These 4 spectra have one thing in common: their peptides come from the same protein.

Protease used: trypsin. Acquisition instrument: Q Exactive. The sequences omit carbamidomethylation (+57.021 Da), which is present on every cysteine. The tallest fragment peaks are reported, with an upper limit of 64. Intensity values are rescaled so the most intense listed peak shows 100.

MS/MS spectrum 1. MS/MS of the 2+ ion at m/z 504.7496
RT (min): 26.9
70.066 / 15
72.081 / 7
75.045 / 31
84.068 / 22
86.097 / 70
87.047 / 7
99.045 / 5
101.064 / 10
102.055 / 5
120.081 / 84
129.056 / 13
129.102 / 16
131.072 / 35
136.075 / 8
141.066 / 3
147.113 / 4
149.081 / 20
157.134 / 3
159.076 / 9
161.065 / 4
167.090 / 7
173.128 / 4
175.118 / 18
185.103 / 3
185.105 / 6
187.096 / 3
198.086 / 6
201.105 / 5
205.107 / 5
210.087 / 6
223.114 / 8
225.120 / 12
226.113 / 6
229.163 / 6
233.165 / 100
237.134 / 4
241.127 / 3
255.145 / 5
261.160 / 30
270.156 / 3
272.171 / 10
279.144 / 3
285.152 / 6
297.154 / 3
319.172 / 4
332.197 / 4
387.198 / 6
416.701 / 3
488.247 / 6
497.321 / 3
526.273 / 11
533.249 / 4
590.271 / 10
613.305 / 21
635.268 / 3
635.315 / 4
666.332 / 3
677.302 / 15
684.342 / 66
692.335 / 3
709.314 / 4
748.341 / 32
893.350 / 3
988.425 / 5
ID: FIASGGGM[+15.9949]PR
Confidence: 99%
Lower-ranked matches: none found
Marked peaks:
233.165 → a2
120.081 → imm(F)
86.097 → imm(L/I)
684.342 → y8-CH4SO
748.341 → y8
261.160 → b2
613.305 → y7-CH4SO
175.118 → y1
677.302 → y7
70.066 → imm(P)
526.273 → y6-CH4SO
590.271 → y6
272.171 → y2
159.076 → internal AS
255.145 → y2-NH3
533.249 → y5
332.197 → b3
141.066 → internal AS-H2O

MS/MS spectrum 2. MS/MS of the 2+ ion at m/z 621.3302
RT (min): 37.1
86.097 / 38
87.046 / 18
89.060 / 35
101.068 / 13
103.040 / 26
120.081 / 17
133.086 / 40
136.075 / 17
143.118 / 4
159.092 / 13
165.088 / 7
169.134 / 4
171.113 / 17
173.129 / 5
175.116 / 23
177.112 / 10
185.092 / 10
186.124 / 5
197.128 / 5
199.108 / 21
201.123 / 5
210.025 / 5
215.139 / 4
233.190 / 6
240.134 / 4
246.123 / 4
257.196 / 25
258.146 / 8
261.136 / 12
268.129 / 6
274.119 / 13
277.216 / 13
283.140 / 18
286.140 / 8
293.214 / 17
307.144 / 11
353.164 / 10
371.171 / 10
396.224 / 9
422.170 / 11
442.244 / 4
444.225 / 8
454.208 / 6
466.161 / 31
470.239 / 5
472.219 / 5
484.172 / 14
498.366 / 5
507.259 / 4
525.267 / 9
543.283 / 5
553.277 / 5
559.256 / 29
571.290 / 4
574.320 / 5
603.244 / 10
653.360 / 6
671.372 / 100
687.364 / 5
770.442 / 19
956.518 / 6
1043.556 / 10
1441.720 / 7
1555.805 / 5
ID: TPSWVPGQLEK
Confidence: 99%
Lower-ranked matches: none found
Marked peaks:
671.372 → y6
86.097 → imm(L/I)
199.108 → b2
770.442 → y7
283.140 → internal PGQ
171.113 → a2
159.092 → imm(W)
371.171 → internal PSW
1043.556 → y9
525.267 → internal PGQLE
396.224 → internal PGQL
258.146 → a3
286.140 → b3
444.225 → a4
268.129 → b3-H2O
653.360 → y6-H2O
956.518 → y8
454.208 → b4-H2O
553.277 → b5-H2O
470.239 → internal PSWV
472.219 → b4
574.320 → y5
571.290 → b5

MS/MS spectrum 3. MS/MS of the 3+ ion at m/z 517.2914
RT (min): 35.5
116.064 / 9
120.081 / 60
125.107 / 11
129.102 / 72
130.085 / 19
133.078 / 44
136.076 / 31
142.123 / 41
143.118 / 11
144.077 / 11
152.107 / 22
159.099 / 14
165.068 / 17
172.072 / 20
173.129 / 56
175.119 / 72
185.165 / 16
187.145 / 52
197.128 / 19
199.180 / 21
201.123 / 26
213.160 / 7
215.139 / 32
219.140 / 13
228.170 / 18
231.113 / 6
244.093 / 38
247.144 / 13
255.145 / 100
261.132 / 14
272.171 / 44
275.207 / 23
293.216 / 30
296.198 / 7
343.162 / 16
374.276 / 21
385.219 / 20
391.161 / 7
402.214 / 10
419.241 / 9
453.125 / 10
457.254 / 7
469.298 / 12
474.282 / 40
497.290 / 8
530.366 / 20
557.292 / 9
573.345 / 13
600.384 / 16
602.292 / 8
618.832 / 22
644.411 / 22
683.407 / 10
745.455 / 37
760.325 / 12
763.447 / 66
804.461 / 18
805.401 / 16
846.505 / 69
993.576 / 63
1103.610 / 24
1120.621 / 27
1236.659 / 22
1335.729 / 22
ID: LTVDQFTTNGVVKK
Confidence: 99%
Lower-ranked matches: none found
Marked peaks:
129.102 → y1-H2O
846.505 → y8
993.576 → y9
120.081 → imm(F)
187.145 → a2
745.455 → y7
215.139 → b2
1103.610 → y10-H2O
275.207 → y2
1236.659 → y11
1335.729 → y12
644.411 → y6
618.832 → y11++
374.276 → y3
530.366 → y5
197.128 → b2-H2O
130.085 → y1-NH3
343.162 → internal VDQ
805.401 → b7
557.292 → b5
497.290 → y9++
391.161 → internal DQF
296.198 → b3-H2O

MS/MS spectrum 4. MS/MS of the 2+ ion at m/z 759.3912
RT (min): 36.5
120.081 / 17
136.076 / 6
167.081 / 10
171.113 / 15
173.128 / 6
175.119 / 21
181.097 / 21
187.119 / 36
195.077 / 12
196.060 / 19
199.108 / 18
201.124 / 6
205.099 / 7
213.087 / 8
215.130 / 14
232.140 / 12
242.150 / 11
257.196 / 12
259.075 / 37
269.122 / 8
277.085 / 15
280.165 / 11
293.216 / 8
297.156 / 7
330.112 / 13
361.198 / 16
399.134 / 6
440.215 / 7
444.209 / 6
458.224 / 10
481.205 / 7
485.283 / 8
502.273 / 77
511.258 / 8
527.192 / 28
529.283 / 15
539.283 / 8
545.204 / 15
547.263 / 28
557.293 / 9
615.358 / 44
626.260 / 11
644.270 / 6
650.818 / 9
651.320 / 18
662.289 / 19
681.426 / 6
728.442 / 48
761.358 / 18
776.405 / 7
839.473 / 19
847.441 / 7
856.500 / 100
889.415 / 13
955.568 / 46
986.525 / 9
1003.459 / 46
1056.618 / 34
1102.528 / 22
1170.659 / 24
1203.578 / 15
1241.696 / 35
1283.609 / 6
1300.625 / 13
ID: EM[+15.9949]ANTVQLIGNVGR
Confidence: 99%
Lower-ranked matches: none found
Marked peaks:
856.500 → y8
502.273 → y5
728.442 → y7
955.568 → y9
615.358 → y6
259.075 → b2-H2O
1241.696 → y12
1056.618 → y10
1170.659 → y11
175.119 → y1
839.473 → y8-NH3
277.085 → b2
545.204 → b5-H2O
171.113 → internal IG
330.112 → b3-H2O
232.140 → y2
242.150 → internal QL
213.087 → b2-CH4SO
173.128 → internal TV-CO
644.270 → b6-H2O
201.124 → internal TV

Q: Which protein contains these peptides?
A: Single-stranded DNA-binding protein (LOC112274276, A9T9Z2, Physcomitrium patens).

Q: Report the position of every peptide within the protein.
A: EMANTVQLIGNVGR (111-124), LTVDQFTTNGVVKK (186-199), TPSWVPGQLEK (304-314), FIASGGGMPR (322-331).

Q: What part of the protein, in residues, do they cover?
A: Of 344 residues, they cover 49 (14%).